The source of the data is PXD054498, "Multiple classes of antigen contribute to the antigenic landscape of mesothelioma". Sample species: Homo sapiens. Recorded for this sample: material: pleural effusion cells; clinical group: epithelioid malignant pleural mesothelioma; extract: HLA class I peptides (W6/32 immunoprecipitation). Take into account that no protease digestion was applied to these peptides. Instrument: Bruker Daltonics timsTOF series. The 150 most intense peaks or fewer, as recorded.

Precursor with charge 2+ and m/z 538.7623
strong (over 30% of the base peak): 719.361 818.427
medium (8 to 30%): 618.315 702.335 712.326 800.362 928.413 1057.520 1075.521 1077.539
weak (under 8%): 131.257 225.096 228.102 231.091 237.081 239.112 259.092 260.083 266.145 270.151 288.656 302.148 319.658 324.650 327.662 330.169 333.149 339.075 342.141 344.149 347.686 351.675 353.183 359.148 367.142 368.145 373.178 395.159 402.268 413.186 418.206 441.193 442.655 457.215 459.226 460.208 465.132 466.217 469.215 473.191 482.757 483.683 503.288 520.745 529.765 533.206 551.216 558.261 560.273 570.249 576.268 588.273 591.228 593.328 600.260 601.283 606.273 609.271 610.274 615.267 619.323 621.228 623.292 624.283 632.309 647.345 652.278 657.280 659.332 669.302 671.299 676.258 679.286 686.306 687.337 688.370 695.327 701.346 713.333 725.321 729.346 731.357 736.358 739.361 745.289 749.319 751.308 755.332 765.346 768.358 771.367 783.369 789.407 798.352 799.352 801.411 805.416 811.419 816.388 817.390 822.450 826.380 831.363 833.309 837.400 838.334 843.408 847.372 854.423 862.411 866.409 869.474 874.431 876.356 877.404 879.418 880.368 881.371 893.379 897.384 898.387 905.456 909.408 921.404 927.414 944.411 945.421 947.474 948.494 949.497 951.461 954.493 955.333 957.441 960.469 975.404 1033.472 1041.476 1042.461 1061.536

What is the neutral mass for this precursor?
1075.510 Da. Working: subtract the proton mass 1.00728 from the m/z, then multiply by 2.

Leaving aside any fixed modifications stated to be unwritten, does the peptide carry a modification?
No modifications to list.

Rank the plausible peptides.
  EEVTDRSQL, 0.99

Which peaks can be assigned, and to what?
[(231.09, "a2"), (259.09, "b2"), (330.17, "a3"), (351.68, "y6-NH3 2+"), (373.18, "internal TDR"), (441.19, "b4-H2O"), (460.21, "internal TDRS"), (503.29, "y4"), (529.77, "precursor-H2O 2+"), (601.28, "y5-NH3"), (618.32, "y5"), (619.32, "y5 isotope"), (701.35, "y6-H2O"), (702.34, "y6-NH3"), (712.33, "b6-H2O"), (713.33, "b6-H2O isotope"), (719.36, "y6"), (799.35, "b7-H2O"), (801.41, "y7-NH3"), (818.43, "y7"), (927.41, "b8-H2O"), (928.41, "b8-NH3"), (945.42, "b8"), (947.47, "y8")]